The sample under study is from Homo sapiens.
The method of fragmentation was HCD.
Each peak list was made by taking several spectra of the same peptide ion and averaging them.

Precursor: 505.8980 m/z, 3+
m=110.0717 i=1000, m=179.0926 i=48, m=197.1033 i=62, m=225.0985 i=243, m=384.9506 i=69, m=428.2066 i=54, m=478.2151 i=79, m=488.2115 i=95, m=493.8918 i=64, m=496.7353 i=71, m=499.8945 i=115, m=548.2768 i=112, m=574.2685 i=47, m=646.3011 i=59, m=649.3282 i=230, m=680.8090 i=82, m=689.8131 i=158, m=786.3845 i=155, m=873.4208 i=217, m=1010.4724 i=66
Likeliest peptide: HSGSHHSHTTSQGR 99%
Modified residues: none | Monoisotopic mass: 1514.6723 Da | Explained intensity: 88% | Backbone bonds with an ion: 8 of 13 | Taxon: Homo sapiens | Order taken from the database: G3-S4, T10-R14
Assigned peaks: 110.0717 is imm. H; 225.0985 is b2; 649.3282 is y6; 873.4208 is y8; 689.8131 is y13^2+; 786.3845 is y7; 499.8945 is prec-H2O^3+; 548.2768 is y5; 680.8090 is y13-H2O^2+; 496.7353 is y9-H2O^2+; 1010.4724 is y9; 197.1033 is a2; 646.3011 is y12^2+; 428.2066 is y8-H2O^2+; 574.2685 is y10^2+